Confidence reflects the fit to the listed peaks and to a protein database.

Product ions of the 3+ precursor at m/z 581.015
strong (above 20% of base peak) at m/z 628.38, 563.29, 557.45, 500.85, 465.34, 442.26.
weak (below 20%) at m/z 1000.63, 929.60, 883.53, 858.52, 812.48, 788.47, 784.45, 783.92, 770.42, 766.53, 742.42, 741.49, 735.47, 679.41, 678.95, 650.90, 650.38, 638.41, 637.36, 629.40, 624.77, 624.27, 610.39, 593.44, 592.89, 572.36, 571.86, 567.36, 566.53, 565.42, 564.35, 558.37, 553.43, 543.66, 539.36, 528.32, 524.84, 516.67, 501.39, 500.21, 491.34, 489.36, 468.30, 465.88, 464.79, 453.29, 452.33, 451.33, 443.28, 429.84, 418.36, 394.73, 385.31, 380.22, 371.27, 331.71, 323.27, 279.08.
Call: [+304.2071]-FLPPVAALADGPIR (99%)
Mods: a TMTpro tag on the N-terminus; Formula: C76[13C]7H134N18[15N]2O20; Intensity explained: 61%; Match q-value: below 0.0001; Source protein: 3-phosphoshikimate 1-carboxyvinyltransferase (aroA, A0ABY3WGB8); Neutral mass: 1740.023 Da; Stretches of unproven order: F1-L2, P3-V5, D10-G11, P12-R14
Identified fragments:
- y3, 385.31
- y4 or y9²⁺, 442.26
- b6²⁺, 465.34
- b7²⁺, 500.85
- y5-H2O, 539.36
- b8²⁺ or y5, 557.45
- b2, 565.42
- b2 iso1, 566.53
- b9²⁺, 592.89
- y6-H2O, 610.39
- y6, 628.38
- y6 iso1, 629.40
- b11²⁺, 678.95
- y7, 741.49
- y7 iso1, 742.42
- y8, 812.48
- b5, 858.52
- y9, 883.53
- b6, 929.60
- b7, 1000.63

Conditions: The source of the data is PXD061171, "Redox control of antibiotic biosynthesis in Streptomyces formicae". Sampled organism(s): Streptomyces formicae. Experimental condition: material: whole-cell biomass; medium: SFM agar; time: 5 days growth. Digest: trypsin. Which instrument and fragmentation? Orbitrap Eclipse and CID. Fragment masses are of low resolution, good to about 0.5 m/z.